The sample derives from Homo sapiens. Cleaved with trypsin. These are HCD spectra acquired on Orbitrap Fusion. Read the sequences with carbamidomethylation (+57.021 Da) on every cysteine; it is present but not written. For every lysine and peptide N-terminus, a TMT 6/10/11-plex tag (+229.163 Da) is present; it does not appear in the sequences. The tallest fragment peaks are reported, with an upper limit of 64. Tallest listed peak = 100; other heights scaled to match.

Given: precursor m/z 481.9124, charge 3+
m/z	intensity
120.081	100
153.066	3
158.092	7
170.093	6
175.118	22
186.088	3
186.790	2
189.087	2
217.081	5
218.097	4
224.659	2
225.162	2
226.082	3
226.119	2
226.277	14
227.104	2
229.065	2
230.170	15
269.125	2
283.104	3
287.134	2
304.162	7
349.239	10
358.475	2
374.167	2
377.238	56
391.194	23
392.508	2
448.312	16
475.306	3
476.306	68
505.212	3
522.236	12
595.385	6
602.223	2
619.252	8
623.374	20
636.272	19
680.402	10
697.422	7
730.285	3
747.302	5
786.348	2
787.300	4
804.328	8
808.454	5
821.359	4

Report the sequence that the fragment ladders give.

Taking the precursor at m/z 481.9124 with its charge of 3+, we get a neutral mass of 1442.715 Da.

y-ion ladder, read starting at the C-terminus, from H2O plus a proton (19.018):
y1 175.118: +156.100 = R
y2 304.162: +129.044 = E
y3 391.194: +87.032 = S
y4 522.236: +131.042 = M
y5 636.272: +114.036 = N
y7 821.359: +185.087 = a gap that could be A + N, or G + Q
Last y ion to MH+: 622.36 = a gap (residues unknown)

b series from the N-terminal end, starting value H+ (1.007):
b1 377.238: +376.231 = F with the terminal +229.16
b2 476.306: +99.068 = V
b3 623.374: +147.068 = F
b4 680.402: +57.028 = G
b5 808.454: +128.052 = Q

The spectrum matches FVFGQNMSER, whose calculated mass is 1442.718 Da.

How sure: near certain, 99%
Peak labels:
immonium F 120.081
y1-NH3 158.092
y1 175.118
internal-GQ 186.088
internal-SE-CO 189.087
internal-SE 217.081
intact tag 230.170
y2-NH3 287.134
y2 304.162
a1 349.239
y3-NH3 374.167
b1 377.238
y3 391.194
a2 448.312
b2 476.306
y4-NH3 505.212
y4 522.236
a3 595.385
y5-NH3 619.252
b3 623.374
y5 636.272
b4 680.402
y6-NH3 747.302
y7-NH3 804.328
b5 808.454
y7 821.359